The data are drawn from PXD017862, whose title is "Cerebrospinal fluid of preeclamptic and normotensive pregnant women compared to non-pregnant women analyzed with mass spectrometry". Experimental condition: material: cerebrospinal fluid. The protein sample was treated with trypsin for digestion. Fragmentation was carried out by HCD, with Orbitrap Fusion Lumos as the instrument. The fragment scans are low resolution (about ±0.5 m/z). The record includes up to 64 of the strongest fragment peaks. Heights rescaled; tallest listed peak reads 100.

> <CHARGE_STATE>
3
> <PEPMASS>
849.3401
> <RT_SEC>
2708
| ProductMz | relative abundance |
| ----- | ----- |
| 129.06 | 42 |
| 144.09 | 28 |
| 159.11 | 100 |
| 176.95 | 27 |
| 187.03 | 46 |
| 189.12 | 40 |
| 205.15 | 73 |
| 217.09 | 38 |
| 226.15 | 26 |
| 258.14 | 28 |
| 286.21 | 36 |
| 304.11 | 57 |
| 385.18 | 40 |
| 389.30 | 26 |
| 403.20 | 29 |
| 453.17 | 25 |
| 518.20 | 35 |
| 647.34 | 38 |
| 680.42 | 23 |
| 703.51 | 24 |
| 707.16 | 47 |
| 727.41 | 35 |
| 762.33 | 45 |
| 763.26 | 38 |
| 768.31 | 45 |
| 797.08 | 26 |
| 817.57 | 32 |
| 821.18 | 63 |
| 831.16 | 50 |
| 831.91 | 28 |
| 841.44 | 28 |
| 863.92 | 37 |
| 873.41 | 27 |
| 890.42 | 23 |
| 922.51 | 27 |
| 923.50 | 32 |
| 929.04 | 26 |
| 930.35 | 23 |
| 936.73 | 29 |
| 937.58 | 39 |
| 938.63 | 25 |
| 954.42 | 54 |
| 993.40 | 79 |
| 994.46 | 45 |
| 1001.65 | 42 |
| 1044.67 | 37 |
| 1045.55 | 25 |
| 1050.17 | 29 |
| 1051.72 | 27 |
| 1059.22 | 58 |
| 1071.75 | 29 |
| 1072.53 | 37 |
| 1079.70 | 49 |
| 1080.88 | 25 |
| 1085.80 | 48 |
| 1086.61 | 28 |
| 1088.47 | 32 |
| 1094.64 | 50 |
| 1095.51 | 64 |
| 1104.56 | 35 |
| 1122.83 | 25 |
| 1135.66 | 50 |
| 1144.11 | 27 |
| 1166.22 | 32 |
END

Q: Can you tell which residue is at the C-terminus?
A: Lysine (K).

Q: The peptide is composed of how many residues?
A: Peptide length = 20 residues.

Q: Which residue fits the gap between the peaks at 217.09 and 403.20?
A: Taking the difference yields 186.11, in agreement with tryptophan (W), residue mass 186.08.

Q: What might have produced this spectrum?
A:
* DTWVEHWPEEDECQDEENQK, 99%

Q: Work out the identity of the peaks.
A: 129.06 is y1-H2O; 159.11 is imm. W; 189.12 is a2; 217.09 is b2; 258.14 is y2-NH3; 389.30 is y3; 403.20 is b3; 518.20 is y4; 647.34 is y5; 762.33 is y6; 768.31 is b6; 797.08 is y13^2; 873.41 is y7-NH3; 890.42 is y7; 954.42 is b7; 993.40 is y8; 994.46 is y8 13C; 1072.53 is y17^2; 1079.70 is b17^2

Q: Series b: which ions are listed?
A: b2, b3, b6, b7 and b17.

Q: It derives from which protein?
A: Complement C3 (C3, P01024), residues 1625 to 1644.

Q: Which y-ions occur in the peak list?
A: y3, y4, y5, y6, y7, y8, y13 and y17.

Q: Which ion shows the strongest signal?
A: mz=159.11; ion=imm. W; description=the immonium ion of tryptophan